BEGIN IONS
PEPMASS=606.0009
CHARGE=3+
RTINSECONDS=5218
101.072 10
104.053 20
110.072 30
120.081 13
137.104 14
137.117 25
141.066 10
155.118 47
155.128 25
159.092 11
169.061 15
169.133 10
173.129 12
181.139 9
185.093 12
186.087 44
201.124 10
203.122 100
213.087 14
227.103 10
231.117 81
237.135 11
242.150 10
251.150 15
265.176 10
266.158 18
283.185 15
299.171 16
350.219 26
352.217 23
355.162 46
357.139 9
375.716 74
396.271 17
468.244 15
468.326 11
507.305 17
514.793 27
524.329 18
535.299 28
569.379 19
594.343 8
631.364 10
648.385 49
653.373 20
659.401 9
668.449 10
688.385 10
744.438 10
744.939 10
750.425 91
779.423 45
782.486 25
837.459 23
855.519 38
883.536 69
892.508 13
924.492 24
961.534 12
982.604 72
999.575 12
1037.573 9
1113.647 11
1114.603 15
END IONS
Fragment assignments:
750.425: y(6)
375.716: y(6)(2+)
648.385: b(6)
355.162: int(PEQ)
779.423: b(7)
186.087: b(2)
110.072: H immonium
535.299: b(5)
350.219: int(IVH)
137.117: y(1)-H2O
155.128: y(1)
924.492: y(8)
837.459: y(7)
104.053: M immonium
653.373: y(5)
524.329: y(4)
266.158: y(2)-NH3
507.305: y(4)-NH3
396.271: y(3)
299.171: b(3)
169.061: b(2)-NH3
283.185: y(2)
468.244: int(PEQI)
251.150: int(HL)
892.508: b(8)
173.129: int(LS-CO)
185.093: int(SP)
961.534: b(9)-H2O
237.135: int(VH)
227.103: int(PE)
265.176: y(2)-H2O
242.150: int(QI)
101.072: Q immonium
201.124: int(LS)
1037.573: y(9)
Call: ANIVHLMLSSPEQIQK(+8) (99%)
Modifications: a heavy SILAC label on K16 | Elemental formula: C73[13C]6H134N20[15N]2O24S | Calculated monoisotopic mass: 1814.9804 Da | Cleavages seen: 13 of 15 | Precursor neutral mass: 1814.981 Da

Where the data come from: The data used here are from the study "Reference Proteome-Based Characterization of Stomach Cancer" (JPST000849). Sample from Homo sapiens. Experimental condition: strain: SNU-1; material: cells; health: stomach cancer; fraction: fraction 7. The proteins underwent trypsin digestion. The mass spectrometer used was Q Exactive, with HCD as the fragmentation method.